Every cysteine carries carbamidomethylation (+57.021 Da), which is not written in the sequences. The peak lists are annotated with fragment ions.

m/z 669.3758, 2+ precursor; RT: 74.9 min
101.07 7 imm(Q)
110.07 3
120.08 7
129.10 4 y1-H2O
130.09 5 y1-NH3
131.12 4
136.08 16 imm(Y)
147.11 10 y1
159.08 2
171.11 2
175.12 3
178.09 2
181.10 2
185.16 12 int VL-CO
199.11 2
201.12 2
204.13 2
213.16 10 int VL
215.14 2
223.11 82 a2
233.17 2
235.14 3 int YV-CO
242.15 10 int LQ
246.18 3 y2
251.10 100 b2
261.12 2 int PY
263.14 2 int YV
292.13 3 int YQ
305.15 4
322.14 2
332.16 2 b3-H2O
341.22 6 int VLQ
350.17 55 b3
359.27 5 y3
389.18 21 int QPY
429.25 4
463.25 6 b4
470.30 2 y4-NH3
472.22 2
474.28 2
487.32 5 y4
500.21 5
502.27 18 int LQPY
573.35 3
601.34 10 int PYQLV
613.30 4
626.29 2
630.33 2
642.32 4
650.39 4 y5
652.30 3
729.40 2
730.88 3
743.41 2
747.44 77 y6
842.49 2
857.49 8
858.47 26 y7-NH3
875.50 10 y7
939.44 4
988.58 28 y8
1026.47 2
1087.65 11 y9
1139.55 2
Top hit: SYVLQPYQLVK, probability 99%
Modifications: none
Molecular formula: C64H100N14O17
Calculated mass: 1336.7391 Da
Precursor mass error: -1.5 ppm
Intensity explained: 85%
Backbone bonds with an ion: 9 of 10
Neutral mass: 1336.737 Da

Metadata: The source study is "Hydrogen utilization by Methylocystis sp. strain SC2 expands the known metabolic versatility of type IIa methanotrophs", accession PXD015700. Species of origin: Methylocystis hydrogenophila. The sample: strain: SC2; material: cells. The protease here was trypsin. Spectrometer: Q Exactive.